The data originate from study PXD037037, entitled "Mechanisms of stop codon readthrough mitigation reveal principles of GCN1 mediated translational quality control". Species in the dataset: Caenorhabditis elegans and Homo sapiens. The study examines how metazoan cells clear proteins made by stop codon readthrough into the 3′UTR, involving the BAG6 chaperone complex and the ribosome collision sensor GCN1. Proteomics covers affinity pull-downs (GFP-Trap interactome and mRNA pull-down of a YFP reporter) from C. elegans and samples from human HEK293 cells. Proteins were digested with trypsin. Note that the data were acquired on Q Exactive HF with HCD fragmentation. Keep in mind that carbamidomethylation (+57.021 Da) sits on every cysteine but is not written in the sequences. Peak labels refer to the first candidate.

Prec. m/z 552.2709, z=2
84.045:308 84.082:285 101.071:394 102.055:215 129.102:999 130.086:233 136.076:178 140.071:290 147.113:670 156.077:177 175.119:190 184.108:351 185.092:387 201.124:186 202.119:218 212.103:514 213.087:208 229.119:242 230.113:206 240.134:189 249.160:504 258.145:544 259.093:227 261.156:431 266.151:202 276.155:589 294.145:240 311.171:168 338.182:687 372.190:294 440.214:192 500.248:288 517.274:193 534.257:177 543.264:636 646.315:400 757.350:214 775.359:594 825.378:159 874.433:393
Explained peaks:
| m/z | ion |
|---|---|
| 147.113 | y1 +K |
| 261.156 | y2 +N |
| 517.274 | y4 +QQ |
| 646.315 | y5 +E |
| 775.359 | y6 +E |
| 874.433 | y7 +V |
| 230.113 | b2 +QT |
| 129.102 | y1-H2O |
| 130.086 | y1-NH3 |
| 372.190 | y3-NH3 |
| 500.248 | y4-NH3 |
| 757.350 | y6-H2O |
| 212.103 | b2-H2O |
| 213.087 | b2-NH3 |
| 311.171 | b3-H2O |
| 440.214 | b4-H2O |
| 825.378 | b7-H2O |
| 101.071 | a1 |
| 202.119 | a2 |
| 543.264 | precursor-H2O(2+) |
| 201.124 | internal TV |
| 229.119 | internal VE |
| 259.093 | internal EE |
| 84.045 | imm. E-H2O |
| 84.082 | imm. K-NH3 |
| 102.055 | imm. E |
Call: QTVEEQQNK 99%
PTMs: none
Chemical formula: C44H74N14O19
Calculated mass: 1102.5255 Da
Error: +1.6 ppm
Intensity explained: 65%
Protein match: Ulp1 protease family, C-terminal catalytic domain containing protein (CELE_Y94H6A.10, Q75MI6)
Location: 138-146
Taxon: Caenorhabditis elegans
Observed mass: 1102.527 Da
Residues whose order the peaks leave open: Q1-T2